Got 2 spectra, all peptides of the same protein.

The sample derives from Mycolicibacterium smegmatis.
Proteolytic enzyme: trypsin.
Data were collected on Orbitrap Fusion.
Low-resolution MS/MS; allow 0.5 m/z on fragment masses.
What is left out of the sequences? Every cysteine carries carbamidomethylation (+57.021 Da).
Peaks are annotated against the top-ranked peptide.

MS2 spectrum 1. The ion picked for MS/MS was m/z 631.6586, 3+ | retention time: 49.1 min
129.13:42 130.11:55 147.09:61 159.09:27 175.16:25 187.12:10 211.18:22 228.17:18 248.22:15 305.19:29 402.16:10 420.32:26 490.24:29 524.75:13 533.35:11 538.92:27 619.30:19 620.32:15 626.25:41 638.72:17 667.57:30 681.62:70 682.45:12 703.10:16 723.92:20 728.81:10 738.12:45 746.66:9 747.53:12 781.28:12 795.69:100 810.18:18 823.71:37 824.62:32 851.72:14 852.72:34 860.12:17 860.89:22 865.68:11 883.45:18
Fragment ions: 147.09 y1+ +K, 248.22 y2+ +T, 305.19 y3+ +G, 228.17 b2+ +AR, 490.24 b4+ +FD, 619.30 b5+ +E, 538.92 b9++, 681.62 b11++ +WV, 738.12 b12++ +L, 823.71 b14++ +NG, 129.13 y1-H2O+, 130.11 y1-NH3+, 402.16 y4-NH3+ or y10+++, 159.09 imm(W)
Peptide: ARFDEATREWVLNGTK
Confidence: 99%

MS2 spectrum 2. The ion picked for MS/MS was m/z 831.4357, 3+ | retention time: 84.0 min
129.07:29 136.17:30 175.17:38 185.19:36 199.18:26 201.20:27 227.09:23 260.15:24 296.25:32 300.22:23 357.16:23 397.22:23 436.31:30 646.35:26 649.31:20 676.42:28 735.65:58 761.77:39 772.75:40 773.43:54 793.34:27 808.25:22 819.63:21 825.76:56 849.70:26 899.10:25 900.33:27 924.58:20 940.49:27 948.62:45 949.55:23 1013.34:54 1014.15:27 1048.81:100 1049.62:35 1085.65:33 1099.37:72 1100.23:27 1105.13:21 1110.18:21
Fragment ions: 175.17 y1+ +R, 646.35 y6+, 735.65 y13++, 849.70 y15++ +LD, 899.10 y16++ +V, 948.62 y17++ +V, 1013.34 y18++ +E, 1048.81 y19++ +A, 1099.37 y20++ +T, 808.25 y22+++ +SH, 296.25 b3+ +ASH, 397.22 b4+ +T, 199.18 b4++, 793.34 y14++ or b15-H2O++, 825.76 precursor-H2O+++
Peptide: ASHTAEVVLDNVRLPEDMILGGR
Confidence: 99%

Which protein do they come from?
Acyl-CoA dehydrogenase (MSMEG_0531, A0QPV4).

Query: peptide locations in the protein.
ARFDEATREWVLNGTK (144-159), ASHTAEVVLDNVRLPEDMILGGR (211-233).

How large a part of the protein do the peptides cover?
The sequence coverage is 39 of 403 residues, equal to 10%.